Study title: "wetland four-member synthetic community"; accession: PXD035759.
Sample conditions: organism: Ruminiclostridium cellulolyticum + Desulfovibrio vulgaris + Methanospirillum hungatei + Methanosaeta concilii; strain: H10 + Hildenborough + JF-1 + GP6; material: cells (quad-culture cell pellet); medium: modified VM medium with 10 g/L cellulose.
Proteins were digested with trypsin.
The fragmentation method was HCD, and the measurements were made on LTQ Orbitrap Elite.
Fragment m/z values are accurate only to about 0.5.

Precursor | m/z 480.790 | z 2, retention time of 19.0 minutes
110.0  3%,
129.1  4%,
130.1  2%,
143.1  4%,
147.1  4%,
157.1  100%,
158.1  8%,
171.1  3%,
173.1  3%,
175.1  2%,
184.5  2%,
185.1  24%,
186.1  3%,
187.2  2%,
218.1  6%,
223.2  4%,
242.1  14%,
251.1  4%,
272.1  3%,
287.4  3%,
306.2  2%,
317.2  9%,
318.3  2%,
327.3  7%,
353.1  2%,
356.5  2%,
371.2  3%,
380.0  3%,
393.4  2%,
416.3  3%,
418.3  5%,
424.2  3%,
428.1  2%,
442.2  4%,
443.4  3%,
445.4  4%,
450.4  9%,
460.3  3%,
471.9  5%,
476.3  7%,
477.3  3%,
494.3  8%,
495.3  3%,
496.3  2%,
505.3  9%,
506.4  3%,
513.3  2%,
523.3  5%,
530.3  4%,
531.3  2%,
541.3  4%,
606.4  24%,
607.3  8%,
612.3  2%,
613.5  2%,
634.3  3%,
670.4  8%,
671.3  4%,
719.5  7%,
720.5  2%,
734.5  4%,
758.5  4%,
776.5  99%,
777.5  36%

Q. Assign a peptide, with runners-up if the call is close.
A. AIGLTSTVAK
P(correct): 0.99

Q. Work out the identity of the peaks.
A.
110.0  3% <?>,
129.1  4% <y1-H2O+>,
130.1  2% <?>,
143.1  4% <?>,
147.1  4% <y1+>,
157.1  100% <a2+>,
158.1  8% <?>,
171.1  3% <?>,
173.1  3% <?>,
175.1  2% <?>,
184.5  2% <?>,
185.1  24% <b2+>,
186.1  3% <?>,
187.2  2% <?>,
218.1  6% <y2+>,
223.2  4% <?>,
242.1  14% <b3+>,
251.1  4% <?>,
272.1  3% <?>,
287.4  3% <?>,
306.2  2% <?>,
317.2  9% <y3+>,
318.3  2% <?>,
327.3  7% <a4+>,
353.1  2% <?>,
356.5  2% <?>,
371.2  3% <?>,
380.0  3% <?>,
393.4  2% <?>,
416.3  3% <?>,
418.3  5% <y4+>,
424.2  3% <?>,
428.1  2% <?>,
442.2  4% <?>,
443.4  3% <?>,
445.4  4% <?>,
450.4  9% <?>,
460.3  3% <?>,
471.9  5% <?>,
476.3  7% <?>,
477.3  3% <?>,
494.3  8% <?>,
495.3  3% <?>,
496.3  2% <?>,
505.3  9% <y5+>,
506.4  3% <y5+ iso1>,
513.3  2% <?>,
523.3  5% <?>,
530.3  4% <?>,
531.3  2% <?>,
541.3  4% <?>,
606.4  24% <y6+>,
607.3  8% <y6+ iso1>,
612.3  2% <?>,
613.5  2% <?>,
634.3  3% <?>,
670.4  8% <?>,
671.3  4% <?>,
719.5  7% <y7+>,
720.5  2% <y7+ iso1>,
734.5  4% <?>,
758.5  4% <y8-H2O+>,
776.5  99% <y8+>,
777.5  36% <y8+ iso1>

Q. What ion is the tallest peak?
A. The ion a2+ accounts for m/z 157.1: the first 2 residues (AI), charge 1+, minus CO.

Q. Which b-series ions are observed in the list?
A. b2 and b3.

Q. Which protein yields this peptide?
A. RNA methyltransferase, TrmH family, group 3 (Ccel_3320, B8I153, Ruminiclostridium cellulolyticum), residues 202 to 211.